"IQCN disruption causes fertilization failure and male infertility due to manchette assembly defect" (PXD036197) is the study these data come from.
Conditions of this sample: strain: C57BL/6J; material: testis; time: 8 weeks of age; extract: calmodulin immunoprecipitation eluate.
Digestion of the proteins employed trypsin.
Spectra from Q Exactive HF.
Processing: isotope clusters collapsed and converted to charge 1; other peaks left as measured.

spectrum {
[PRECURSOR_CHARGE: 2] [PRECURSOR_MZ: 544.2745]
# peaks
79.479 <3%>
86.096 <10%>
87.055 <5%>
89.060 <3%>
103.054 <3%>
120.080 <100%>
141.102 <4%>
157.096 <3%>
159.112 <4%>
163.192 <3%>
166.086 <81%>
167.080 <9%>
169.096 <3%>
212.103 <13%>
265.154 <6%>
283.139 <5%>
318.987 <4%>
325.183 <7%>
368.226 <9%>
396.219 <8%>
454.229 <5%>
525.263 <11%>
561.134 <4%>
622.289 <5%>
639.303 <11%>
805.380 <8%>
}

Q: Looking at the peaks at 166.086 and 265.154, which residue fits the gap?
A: Between the peaks lies a gap of 99.068, matching valine (V), for which the residue mass is 99.068.

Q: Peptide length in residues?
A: 11 residues in total.

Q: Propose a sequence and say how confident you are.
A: APNLEGGPSVF (secure)

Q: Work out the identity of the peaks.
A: 166.09 (y1), 265.15 (y2), 169.10 (b2), 283.14 (b3), 396.22 (b4), 525.26 (b5), 639.30 (b7), 805.38 (b9-H2O), 141.10 (a2), 368.23 (a4), 212.10 (internal PN), 325.18 (internal PNL), 454.23 (internal PNLE), 86.10 (immonium L/I), 87.06 (immonium N), 120.08 (immonium F)